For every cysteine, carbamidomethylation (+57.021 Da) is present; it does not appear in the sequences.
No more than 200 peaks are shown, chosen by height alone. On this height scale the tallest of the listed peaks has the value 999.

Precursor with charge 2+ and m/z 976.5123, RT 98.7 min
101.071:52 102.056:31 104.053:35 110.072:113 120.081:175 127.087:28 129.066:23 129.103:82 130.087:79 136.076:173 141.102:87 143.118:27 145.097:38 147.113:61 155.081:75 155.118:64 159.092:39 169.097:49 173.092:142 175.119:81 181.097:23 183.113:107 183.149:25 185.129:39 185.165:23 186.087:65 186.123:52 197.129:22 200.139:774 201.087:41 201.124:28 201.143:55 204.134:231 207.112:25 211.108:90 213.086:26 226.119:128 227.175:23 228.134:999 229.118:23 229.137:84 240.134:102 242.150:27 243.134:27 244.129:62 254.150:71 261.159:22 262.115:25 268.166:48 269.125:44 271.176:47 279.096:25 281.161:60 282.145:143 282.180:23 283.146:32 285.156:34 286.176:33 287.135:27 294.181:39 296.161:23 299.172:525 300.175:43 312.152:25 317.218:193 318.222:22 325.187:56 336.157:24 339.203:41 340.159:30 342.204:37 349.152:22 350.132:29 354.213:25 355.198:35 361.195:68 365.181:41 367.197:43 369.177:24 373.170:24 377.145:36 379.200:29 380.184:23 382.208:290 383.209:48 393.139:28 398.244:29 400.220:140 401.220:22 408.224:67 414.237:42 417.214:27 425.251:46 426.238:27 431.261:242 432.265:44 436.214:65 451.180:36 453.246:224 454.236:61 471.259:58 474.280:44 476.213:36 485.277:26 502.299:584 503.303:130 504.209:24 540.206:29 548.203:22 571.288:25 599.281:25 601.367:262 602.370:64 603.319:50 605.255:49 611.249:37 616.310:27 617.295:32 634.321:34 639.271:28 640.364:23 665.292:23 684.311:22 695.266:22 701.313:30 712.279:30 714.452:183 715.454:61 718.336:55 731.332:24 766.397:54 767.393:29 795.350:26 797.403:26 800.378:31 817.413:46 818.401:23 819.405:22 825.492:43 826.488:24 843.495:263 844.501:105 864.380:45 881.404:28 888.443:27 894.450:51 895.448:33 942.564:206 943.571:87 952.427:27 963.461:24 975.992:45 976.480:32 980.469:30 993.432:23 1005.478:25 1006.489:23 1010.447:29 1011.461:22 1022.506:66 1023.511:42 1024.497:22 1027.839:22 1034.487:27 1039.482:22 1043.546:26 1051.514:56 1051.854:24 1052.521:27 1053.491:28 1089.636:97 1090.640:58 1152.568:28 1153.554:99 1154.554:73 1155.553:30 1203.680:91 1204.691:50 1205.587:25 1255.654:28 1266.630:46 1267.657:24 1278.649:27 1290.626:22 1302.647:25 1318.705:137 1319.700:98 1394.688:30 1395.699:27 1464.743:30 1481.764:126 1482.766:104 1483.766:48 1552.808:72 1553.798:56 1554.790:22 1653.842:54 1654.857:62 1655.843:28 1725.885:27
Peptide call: not identified
Neutral mass: 1951.010 Da

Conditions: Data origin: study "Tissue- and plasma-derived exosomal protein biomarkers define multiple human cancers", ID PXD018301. The study's record names Homo sapiens and Mus musculus. Recorded for this sample: strain: 4T1 (breast cancer cell line); material: exosomes from cell culture supernatant; extract: sequential ultracentrifugation, tryptic digest. The protease used was trypsin. Fragmentation: HCD.